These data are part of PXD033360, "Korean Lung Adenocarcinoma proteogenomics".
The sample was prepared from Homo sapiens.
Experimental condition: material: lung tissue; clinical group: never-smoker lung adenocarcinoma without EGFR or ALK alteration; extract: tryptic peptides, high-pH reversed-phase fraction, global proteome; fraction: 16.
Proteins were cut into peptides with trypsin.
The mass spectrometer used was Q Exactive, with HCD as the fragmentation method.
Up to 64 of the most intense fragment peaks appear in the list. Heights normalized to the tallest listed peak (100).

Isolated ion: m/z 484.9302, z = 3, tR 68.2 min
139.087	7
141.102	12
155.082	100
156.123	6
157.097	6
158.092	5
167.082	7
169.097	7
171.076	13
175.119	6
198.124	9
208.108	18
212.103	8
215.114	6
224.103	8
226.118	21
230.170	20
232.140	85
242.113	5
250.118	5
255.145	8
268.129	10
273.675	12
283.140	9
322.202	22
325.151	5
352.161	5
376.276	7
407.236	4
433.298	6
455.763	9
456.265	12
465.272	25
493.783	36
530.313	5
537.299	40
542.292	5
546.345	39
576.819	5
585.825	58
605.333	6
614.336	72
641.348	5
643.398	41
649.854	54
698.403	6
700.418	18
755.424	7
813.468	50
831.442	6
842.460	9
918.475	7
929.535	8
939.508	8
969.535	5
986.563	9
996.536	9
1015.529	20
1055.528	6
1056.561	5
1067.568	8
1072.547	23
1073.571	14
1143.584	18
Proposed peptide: GPAGPSGPAGK[+229.1629]DGR (99%)
Matched intensity: 62%; Backbone bonds with an ion: 8 of 13; From protein: Collagen alpha-2(I) chain (COL1A2, P08123); Residues: 1054-1067; Species: Homo sapiens; Order taken from the database: G1-P2, P8-D12
Peak labels: 155.082 b2, 232.140 y2, 614.336 y11 2+, 585.825 y10 2+, 649.854 y12 2+, 537.299 y9 2+, 493.783 y8 2+, 465.272 y7 2+, 226.118 b3, 230.170 whole tag, 208.108 b3-H2O, 456.265 y7-H2O 2+, 141.102 int PA-CO, 986.563 y8, 283.140 b4, 198.124 a3, 224.103 int GPS-H2O, 255.145 a4, 929.535 y7, 755.424 int PAGK[+229.1629]DG, 169.097 int PA, 175.119 y1, 605.333 y11-H2O 2+, 698.403 int PAGK[+229.1629]D, 215.114 y2-NH3, 158.092 y1-NH3, 576.819 y10-H2O 2+, 1056.561 y9-NH3, 969.535 y8-NH3, 530.313 int GK[+229.1629]D, 242.113 int GPS